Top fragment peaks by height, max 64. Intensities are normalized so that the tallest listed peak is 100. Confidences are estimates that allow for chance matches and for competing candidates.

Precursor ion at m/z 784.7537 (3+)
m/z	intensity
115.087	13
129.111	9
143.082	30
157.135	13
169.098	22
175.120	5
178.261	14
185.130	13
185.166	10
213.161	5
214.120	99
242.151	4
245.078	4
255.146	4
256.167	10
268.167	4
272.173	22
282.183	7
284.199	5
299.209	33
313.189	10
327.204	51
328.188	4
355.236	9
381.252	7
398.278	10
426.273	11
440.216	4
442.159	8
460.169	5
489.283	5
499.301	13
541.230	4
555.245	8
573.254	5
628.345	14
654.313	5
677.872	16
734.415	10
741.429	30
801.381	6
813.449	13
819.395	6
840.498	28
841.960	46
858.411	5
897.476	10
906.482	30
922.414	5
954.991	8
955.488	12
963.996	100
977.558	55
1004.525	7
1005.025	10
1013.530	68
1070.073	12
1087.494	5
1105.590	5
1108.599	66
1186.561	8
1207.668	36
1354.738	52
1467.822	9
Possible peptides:
  AAALVDEGGTIFVMHVIENIPR | 99%
Molecular formula: C105H170N28O31S | Monoisotopic mass: 2351.2308 Da | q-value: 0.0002 | Source protein: Universal stress protein (RHE_PB00096, Q2K219) | Location: 59-80 | Order not fixed by the main ion series: G9-T10, N19-I20
Explained peaks:
* 115.087 = a2
* 143.082 = b2
* 157.135 = int AL-CO
* 175.120 = y1
* 185.130 = int AL
* 185.166 = int LV-CO
* 213.161 = int LV
* 214.120 = b3
* 245.078 = int DE
* 255.146 = y2-NH3
* 256.167 = int AAL
* 272.173 = y2
* 284.199 = int ALV
* 299.209 = a4
* 327.204 = b4
* 328.188 = int LVD
* 355.236 = int AALV
* 398.278 = a5
* 426.273 = b5
* 489.283 = y8²⁺
* 499.301 = y4
* 628.345 = y5
* 677.872 = y11²⁺
* 734.415 = y12²⁺
* 741.429 = y6
* 813.449 = y14²⁺
* 840.498 = y7
* 841.960 = y15²⁺
* 897.476 = y16-H2O²⁺
* 906.482 = y16²⁺
* 954.991 = y17-H2O²⁺
* 955.488 = y17-NH3²⁺
* 963.996 = y17²⁺
* 977.558 = y8
* 1004.525 = y18-H2O²⁺
* 1005.025 = y18-NH3²⁺
* 1013.530 = y18²⁺
* 1070.073 = y19²⁺
* 1105.590 = y20²⁺
* 1108.599 = y9
* 1207.668 = y10
* 1354.738 = y11
* 1467.822 = y12

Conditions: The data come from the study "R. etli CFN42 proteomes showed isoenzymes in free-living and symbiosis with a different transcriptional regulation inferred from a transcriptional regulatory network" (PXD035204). The sample derives from Rhizobium etli CFN 42. Protease: trypsin. Instrument: LTQ; fragmentation: HCD.